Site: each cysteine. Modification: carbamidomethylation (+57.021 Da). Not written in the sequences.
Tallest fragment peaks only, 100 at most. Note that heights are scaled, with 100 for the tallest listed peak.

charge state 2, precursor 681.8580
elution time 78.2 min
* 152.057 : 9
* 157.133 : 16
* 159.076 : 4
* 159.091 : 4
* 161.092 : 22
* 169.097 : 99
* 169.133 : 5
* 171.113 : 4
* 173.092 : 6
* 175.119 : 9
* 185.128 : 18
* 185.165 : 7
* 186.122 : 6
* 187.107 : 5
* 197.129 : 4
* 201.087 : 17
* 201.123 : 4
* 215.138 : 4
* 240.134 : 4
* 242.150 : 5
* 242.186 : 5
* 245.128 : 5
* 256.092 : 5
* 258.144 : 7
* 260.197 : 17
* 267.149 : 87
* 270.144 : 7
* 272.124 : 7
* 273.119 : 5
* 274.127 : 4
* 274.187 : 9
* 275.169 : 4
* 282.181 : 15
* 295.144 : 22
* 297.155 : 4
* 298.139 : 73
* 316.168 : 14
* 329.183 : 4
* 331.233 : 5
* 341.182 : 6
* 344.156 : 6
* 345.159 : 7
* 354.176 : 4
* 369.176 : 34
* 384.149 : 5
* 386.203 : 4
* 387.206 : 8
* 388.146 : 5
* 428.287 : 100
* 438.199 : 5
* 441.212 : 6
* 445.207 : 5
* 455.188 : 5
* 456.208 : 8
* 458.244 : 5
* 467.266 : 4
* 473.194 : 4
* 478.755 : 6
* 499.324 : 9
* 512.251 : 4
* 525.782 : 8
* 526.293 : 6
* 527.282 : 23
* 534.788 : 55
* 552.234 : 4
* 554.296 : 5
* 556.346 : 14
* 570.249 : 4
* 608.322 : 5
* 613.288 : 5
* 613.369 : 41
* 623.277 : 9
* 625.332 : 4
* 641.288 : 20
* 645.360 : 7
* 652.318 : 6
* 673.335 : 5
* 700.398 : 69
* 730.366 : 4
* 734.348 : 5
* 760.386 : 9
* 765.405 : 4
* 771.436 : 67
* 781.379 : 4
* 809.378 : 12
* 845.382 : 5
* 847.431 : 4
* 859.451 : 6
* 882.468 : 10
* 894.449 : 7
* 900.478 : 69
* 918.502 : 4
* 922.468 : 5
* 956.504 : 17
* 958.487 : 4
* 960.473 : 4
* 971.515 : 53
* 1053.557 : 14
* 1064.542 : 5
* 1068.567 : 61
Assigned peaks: 260.197 -> y(2); 331.233 -> y(3); 428.287 -> y(4); 499.324 -> y(5); 556.346 -> y(6); 613.369 -> y(7); 700.398 -> y(8); 771.436 -> y(9); 900.478 -> y(10); 971.515 -> y(11); 1068.567 -> y(12); 534.788 -> y(12)^2; 608.322 -> y(13)^2; 295.144 -> b(2); 242.186 -> y(2)-H2O; 882.468 -> y(10)-H2O; 525.782 -> y(12)-H2O^2; 267.149 -> a(2); 157.133 -> internal AL-CO; 159.076 -> internal AS; 169.097 -> internal PA; 173.092 -> internal AE-CO; 185.128 -> internal AL; 201.087 -> internal AE; 240.134 -> internal APA; 245.128 -> internal FP; 272.124 -> internal AEA; 273.119 -> internal ASGG; 282.181 -> internal PAL; 297.155 -> internal GAPA; 298.139 -> internal PAE; 369.176 -> internal PAEA; 445.207 -> internal FPAE; 456.208 -> internal PAEAS
Possible peptides:
1. FFPAEASGGAPALK (confident, 99%)
Mods: none | Formula: C64H95N15O18 | Theoretical neutral mass: 1361.6980 Da | Bonds covered: 12 of 13 | Observed mass: 1361.701 Da | Stretches of unproven order: L13-K14

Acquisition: Species listed for the study: Alteromonas macleodii and Ruegeria pomeroyi DSS-3. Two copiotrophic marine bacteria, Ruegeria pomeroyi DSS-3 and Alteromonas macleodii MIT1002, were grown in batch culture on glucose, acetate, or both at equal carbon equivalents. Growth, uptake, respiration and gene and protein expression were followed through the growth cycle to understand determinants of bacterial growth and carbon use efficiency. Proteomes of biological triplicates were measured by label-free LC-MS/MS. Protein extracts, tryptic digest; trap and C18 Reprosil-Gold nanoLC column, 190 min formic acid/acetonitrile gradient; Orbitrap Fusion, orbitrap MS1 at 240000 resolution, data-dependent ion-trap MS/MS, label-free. Experimental condition: strain: DSS-3; material: cells; medium: glucose + acetate. Proteolysis was carried out with trypsin. Spectrometer: Orbitrap Fusion.